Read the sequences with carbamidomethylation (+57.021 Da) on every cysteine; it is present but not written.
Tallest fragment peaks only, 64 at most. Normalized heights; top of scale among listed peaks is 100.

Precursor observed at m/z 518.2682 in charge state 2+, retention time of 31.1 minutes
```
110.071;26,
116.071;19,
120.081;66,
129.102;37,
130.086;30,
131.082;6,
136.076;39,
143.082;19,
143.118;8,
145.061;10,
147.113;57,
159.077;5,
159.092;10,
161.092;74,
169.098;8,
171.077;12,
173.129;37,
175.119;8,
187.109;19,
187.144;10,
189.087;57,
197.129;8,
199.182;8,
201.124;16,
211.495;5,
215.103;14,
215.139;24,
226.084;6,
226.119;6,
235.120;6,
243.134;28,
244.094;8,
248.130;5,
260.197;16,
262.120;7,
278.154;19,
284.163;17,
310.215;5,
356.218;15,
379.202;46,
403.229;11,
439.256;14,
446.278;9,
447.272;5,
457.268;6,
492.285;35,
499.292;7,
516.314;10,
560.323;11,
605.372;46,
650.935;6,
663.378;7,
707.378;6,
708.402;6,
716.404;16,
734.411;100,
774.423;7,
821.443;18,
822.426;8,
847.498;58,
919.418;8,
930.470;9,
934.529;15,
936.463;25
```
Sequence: VDNFNWLK
Estimated confidence: 0.99
Other candidates: -
PTMs: none | Backbone bonds with an ion: 7 of 7 | Neutral mass: 1034.522 Da | Stretches of unproven order: none
Explained peaks: {"120.081": "imm F", "129.102": "y_1-H2O", "130.086": "y_1-NH3", "147.113": "y_1", "159.092": "imm W", "187.109": "a_2", "215.103": "b_2", "260.197": "y_2", "446.278": "y_3", "560.323": "y_4", "707.378": "y_5", "821.443": "y_6", "936.463": "y_7"}

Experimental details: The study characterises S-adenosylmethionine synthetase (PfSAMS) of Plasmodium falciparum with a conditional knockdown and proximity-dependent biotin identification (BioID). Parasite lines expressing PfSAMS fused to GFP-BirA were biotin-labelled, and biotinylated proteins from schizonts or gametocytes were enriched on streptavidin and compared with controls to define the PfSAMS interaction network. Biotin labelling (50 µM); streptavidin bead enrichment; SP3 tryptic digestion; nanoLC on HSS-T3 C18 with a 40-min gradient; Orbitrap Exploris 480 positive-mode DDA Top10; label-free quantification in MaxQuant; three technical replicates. Experimental condition: organism: Plasmodium falciparum; strain: NF54; extract: streptavidin pull-down of biotinylated proteins; method: nanoLC-MS/MS Orbitrap Exploris 480 DDA positive mode. The protease here was trypsin. How were the ions fragmented? By HCD.